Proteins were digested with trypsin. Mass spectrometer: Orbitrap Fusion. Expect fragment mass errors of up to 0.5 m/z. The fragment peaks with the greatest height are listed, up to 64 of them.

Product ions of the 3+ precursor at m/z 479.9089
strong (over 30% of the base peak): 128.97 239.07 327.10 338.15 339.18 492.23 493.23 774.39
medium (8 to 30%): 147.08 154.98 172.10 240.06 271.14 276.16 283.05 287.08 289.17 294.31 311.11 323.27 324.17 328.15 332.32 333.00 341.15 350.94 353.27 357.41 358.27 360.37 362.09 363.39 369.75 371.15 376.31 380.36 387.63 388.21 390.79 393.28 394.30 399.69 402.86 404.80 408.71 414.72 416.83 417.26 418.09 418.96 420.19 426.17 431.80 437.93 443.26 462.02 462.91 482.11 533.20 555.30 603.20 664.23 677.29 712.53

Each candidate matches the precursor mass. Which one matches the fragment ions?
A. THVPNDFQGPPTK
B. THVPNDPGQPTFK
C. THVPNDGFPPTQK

THVPNDPGQPTFK, choice B. For the b and y ions, the match counts are 7 for A, 12 for B and 8 for C.

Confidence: very high
Matched peaks: y1+ = 147.08; y4+ = 492.23; y6+ = 677.29; y7+ = 774.39; y7++ = 387.63; b2+ = 239.07; b3+ = 338.15; b6+ = 664.23; y2-H2O+ = 276.16